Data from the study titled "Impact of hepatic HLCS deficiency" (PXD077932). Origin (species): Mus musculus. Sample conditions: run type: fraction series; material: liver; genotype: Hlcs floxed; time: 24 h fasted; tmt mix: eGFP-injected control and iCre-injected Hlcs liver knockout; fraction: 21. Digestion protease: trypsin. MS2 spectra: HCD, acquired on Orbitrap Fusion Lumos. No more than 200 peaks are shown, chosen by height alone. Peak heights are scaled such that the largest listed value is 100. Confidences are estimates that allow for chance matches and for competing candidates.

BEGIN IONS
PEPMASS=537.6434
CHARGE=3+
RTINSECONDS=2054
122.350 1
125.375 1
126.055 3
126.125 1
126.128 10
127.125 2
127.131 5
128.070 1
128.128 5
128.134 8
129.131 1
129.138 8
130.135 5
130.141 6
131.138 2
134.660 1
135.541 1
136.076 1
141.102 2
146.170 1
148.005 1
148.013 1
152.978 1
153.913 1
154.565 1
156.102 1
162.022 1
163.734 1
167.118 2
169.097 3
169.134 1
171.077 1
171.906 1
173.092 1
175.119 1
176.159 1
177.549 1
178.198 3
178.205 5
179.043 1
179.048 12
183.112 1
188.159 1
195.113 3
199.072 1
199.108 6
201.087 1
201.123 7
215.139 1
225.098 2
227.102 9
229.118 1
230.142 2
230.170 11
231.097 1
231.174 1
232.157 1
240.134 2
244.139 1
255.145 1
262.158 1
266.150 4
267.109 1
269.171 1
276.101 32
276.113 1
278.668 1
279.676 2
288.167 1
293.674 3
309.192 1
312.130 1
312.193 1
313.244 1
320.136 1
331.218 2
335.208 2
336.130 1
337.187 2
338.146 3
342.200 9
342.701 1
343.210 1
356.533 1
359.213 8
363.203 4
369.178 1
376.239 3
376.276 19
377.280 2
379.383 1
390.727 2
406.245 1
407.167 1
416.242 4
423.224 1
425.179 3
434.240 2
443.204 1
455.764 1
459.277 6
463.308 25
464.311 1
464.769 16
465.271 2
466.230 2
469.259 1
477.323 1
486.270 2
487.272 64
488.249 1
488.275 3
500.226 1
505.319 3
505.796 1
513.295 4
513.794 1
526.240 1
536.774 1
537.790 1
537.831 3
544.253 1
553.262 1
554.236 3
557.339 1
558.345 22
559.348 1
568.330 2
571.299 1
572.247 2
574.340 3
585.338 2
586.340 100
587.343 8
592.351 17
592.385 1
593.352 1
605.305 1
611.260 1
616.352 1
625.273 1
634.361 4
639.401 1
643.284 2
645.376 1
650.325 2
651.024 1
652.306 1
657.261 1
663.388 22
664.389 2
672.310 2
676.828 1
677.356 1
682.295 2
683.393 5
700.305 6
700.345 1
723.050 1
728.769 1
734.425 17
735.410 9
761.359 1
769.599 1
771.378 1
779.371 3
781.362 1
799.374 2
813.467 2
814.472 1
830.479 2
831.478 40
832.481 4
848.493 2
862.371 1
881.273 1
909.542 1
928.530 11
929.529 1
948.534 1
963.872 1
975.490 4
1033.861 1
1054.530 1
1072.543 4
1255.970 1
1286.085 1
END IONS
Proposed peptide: (tmt)-EQVPPPAAESK(tmt)
How sure: 0.99
Elemental formula: C66[13C]8H121N15[15N]2O22
Precursor error: +0.2 ppm
Intensity explained: 69%
Backbone bonds with an ion: 10 of 10
Protein match: Transmembrane protein 214 (Tmem214, Q8BM55)
Location: 74-84
Protein's organism: Mus musculus
Measured neutral mass: 1609.908 Da
Order not fixed by the main ion series: none
Peaks accounted for: 126.125 is tag reporter | 126.128 is tag reporter | 127.125 is tag reporter | 127.131 is tag reporter | 128.128 is tag reporter | 128.134 is tag reporter | 129.131 is tag reporter | 129.138 is tag reporter | 130.135 is tag reporter | 130.141 is tag reporter | 131.138 is tag reporter | 141.102 is internal-PA-CO | 167.118 is internal-PP-CO | 169.097 is internal-PA | 173.092 is internal-AE-CO | 195.113 is internal-PP | 201.087 is internal-AE | 230.170 is whole tag | 231.174 is whole tag M+1 | 232.157 is y2^2+ | 240.134 is internal-PAA | 266.150 is internal-PPA | 288.167 is y3-NH3^2+ | 331.218 is a1 | 337.187 is internal-PPAA | 359.213 is b1 | 363.203 is internal-PPPA | 369.178 is internal-PAAE | 376.276 is y1 | 377.280 is y1 M+1 | 416.242 is y6^2+ | 434.240 is internal-PPPAA | 455.764 is y7-H2O^2+ | 459.277 is a2 | 463.308 is y2 | 464.311 is y2 M+1 | 464.769 is y7^2+ | 465.271 is y7^2+ M+1 | 466.230 is internal-PPAAE | 469.259 is b2-H2O | 487.272 is b2 | 488.275 is b2 M+1 | 513.295 is y8^2+ | 513.794 is y8^2+ M+1 | 553.262 is internal-PPAAES | 558.345 is a3 | 559.348 is a3 M+1 | 568.330 is b3-H2O | 574.340 is y3-H2O | 586.340 is b3 | 587.343 is b3 M+1 | 592.351 is y3 | 593.352 is y3 M+1 | 645.376 is y4-H2O | 663.388 is y4 | 664.389 is y4 M+1 | 683.393 is b4 | 734.425 is y5 | 813.467 is y6-H2O | 814.472 is y6-H2O M+1 | 831.478 is y6 | 832.481 is y6 M+1 | 928.530 is y7 | 929.529 is y7 M+1 | 948.534 is b7